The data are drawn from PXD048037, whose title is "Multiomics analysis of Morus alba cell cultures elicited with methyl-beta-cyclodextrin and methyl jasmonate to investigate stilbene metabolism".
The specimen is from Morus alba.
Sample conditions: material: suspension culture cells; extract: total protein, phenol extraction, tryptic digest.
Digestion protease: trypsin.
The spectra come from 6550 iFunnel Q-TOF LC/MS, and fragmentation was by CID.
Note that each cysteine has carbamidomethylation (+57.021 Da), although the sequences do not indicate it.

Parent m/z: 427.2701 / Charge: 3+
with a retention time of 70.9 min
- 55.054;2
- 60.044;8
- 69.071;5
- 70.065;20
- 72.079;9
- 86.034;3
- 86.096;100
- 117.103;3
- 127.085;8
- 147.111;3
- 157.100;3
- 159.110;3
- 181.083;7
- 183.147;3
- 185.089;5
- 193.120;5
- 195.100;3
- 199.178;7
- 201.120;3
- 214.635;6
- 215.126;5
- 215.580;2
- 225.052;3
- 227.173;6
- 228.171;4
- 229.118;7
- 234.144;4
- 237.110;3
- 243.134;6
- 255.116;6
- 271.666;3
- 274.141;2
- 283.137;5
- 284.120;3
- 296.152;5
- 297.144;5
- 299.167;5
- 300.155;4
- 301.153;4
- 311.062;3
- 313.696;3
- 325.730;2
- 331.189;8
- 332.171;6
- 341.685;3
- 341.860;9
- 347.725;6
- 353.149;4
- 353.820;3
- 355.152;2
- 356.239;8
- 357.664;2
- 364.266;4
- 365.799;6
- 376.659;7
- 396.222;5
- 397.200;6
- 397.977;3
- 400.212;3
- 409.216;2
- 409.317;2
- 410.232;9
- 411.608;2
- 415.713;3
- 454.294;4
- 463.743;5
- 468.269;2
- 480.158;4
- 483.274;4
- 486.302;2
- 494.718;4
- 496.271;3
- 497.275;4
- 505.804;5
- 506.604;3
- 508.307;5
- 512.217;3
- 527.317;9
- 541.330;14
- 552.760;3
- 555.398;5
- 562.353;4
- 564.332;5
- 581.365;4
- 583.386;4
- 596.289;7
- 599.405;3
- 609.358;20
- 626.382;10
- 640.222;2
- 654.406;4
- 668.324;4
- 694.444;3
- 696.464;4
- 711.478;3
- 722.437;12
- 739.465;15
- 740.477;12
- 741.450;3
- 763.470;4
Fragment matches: 147.111 is y1 +K; 234.144 is y2 +S; 331.189 is y3 +P; 541.330 is y5 +LP; 654.406 is y6 +I; 527.317 is y9^2 +VEK(carb); 227.173 is b2 +IL; 626.382 is b5 +VEK(carb); 313.696 is b5^2; 739.465 is b6 +I; 410.232 is y4-H2O; 609.358 is b5-NH3; 722.437 is b6-NH3; 199.178 is a2; 185.089 is int. PS; 201.120 is int. VE-CO; 229.118 is int. VE; 60.044 is Imm-S; 70.065 is Imm-P; 72.079 is Imm-V; 86.096 is Imm-L/I
Call: ILVEK(carb)ILPPSK
Match confidence: 0.80
Competing matches: (carb)-ILVEKILPPSK (0.05)
From protein: Protein groES (L484_013551, W9R2W1)
Observed mass: 1278.788 Da